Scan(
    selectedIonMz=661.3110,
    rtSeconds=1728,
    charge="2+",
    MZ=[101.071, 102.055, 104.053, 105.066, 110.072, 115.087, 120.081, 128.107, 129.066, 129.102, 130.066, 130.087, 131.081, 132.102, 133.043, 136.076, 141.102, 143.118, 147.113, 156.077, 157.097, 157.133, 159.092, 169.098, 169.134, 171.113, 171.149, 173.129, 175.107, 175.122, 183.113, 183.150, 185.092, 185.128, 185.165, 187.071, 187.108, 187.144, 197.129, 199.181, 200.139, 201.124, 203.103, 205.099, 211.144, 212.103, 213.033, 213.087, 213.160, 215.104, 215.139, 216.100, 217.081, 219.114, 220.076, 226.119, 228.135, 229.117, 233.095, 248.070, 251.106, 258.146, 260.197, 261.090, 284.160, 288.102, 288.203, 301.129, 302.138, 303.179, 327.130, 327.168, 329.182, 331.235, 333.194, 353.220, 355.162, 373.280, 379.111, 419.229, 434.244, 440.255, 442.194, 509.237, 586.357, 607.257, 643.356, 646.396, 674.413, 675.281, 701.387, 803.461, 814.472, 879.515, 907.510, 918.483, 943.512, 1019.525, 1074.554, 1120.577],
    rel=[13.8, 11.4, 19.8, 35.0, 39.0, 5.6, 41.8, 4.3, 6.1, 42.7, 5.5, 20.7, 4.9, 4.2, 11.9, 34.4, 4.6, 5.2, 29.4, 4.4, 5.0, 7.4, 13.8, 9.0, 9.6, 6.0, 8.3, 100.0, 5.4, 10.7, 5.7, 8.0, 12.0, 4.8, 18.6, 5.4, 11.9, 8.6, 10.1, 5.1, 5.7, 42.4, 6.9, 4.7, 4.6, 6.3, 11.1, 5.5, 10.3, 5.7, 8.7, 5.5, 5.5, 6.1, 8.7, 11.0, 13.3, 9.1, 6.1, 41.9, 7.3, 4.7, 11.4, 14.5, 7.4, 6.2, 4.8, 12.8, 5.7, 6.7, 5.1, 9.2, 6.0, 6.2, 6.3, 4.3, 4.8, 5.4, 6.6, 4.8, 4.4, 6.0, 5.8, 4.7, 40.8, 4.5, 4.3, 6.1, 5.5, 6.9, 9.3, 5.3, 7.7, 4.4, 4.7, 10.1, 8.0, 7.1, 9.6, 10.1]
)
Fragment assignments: y1-H2O (129.102) | b2 (248.070) | y6 (586.357) | y1 (147.113) | y1-NH3 (130.087) | immonium M (104.053) | immonium C(cam) (133.043) | y2 (260.197) | immonium E (102.055) | y10 (1074.554) | y7 (701.387) | a2 (220.076) | y9 (943.512) | y8 (814.472) | b3 (379.111) | y3 (331.235)
Proposed peptides:
  SC[+57.0215]MEIDPSAALK, probability 99%
PTMs: carbamidomethylation on C2
Precursor mass error: +1.6 ppm
Share of listed intensity explained: 25%
Bonds covered: 8 of 11
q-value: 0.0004
Protein's organism: Saccharomyces cerevisiae
Residues whose order the peaks leave open: S1-C2, P7-A9

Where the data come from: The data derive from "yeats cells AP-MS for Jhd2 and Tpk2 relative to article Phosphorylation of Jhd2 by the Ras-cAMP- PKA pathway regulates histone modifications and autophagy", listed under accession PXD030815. Sample from Saccharomyces cerevisiae. The study asks how glucose availability, via the Ras-cAMP-PKA pathway, regulates histone H3K4 trimethylation through phosphorylation of the demethylase Jhd2 by the PKA subunit Tpk2. Affinity purification-mass spectrometry of tagged Jhd2 and Tpk2 from yeast was used to find interacting proteins and to map Jhd2 phosphorylation sites (S321, S340). Recorded for this sample: material: affinity-purified protein complexes from cell lysate; medium: YPD rich medium; time: grown to OD600 1.0; extract: anti-FLAG or IgG bead affinity purification, on-bead trypsin digest. The sample was digested using trypsin. MS instrument: Q Exactive HF | fragmentation: HCD.